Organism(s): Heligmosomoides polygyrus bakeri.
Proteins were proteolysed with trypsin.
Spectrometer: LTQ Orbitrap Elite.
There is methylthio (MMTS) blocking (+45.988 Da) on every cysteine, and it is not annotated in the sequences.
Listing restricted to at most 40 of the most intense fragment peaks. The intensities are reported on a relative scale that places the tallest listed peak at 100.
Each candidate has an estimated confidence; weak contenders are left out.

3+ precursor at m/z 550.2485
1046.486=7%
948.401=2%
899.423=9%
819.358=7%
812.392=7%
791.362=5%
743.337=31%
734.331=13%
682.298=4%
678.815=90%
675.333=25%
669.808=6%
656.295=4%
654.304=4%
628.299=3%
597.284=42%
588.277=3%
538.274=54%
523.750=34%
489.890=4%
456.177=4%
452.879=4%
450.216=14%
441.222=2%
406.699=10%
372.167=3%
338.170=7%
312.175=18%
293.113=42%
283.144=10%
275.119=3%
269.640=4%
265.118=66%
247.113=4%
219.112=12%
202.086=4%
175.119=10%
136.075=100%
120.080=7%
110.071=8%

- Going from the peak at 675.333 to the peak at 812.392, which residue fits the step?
  The gap comes to 137.059. The residue that fits is histidine (H), residue mass 137.059.

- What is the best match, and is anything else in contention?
  YEYFFSHHPEHR (very high)

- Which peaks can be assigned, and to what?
  136.075 imm(Y)
678.815 y10(2+)
265.118 a2
538.274 y4
597.284 y9(2+)
293.113 b2
523.750 y8(2+)
743.337 y11(2+)
675.333 y5
312.175 y2
450.216 y7(2+)
734.331 y11-H2O(2+)
175.119 y1
406.699 y6(2+)
899.423 y7
110.071 imm(H)
1046.486 y8
812.392 y6
338.170 y5(2+)
120.080 imm(F)
669.808 y10-H2O(2+)
269.640 y4(2+)
456.177 b3
452.879 y10(3+)
588.277 y9-H2O(2+)
372.167 FSH internal
441.222 y3